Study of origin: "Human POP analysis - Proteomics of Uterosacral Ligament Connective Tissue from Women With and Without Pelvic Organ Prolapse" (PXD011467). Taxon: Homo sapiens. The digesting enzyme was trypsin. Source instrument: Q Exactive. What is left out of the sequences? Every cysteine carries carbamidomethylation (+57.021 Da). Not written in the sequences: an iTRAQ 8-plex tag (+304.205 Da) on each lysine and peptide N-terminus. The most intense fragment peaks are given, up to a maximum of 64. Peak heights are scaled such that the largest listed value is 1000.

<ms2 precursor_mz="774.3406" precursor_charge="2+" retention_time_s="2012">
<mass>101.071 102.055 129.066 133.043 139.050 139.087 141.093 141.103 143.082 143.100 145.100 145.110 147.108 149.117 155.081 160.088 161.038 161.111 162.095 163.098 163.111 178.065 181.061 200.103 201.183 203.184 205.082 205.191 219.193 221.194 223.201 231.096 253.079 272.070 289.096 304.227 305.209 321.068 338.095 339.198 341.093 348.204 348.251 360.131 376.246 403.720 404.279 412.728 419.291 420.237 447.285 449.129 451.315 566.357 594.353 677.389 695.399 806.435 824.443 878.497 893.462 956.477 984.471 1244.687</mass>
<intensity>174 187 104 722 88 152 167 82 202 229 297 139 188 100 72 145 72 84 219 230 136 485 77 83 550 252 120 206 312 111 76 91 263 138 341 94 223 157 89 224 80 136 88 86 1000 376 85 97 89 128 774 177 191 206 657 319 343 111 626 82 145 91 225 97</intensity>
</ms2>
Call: AAFTECCQAAD (firm)
Elemental formula: C56[13C]7H98N17[15N]O23S2
Mass error: -2.1 ppm
Bond coverage: 7 of 10
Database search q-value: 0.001
Source protein: Albumin (ALB, P02768)
Species: Homo sapiens
Neutral mass: 1546.667 Da
Stretches of unproven order: C7-A9, A10-D11
Assignments: 101.071: imm(Q), 102.055: imm(E), 133.043: imm(C(cam)), 205.082: y2, 305.209: intact tag, 348.251: a1, 360.131: internal CQA, 376.246: b1, 419.291: a2, 447.285: b2, 566.357: a3, 594.353: b3, 677.389: b4-H2O, 695.399: b4, 806.435: b5-H2O, 824.443: b5, 956.477: a6, 984.471: b6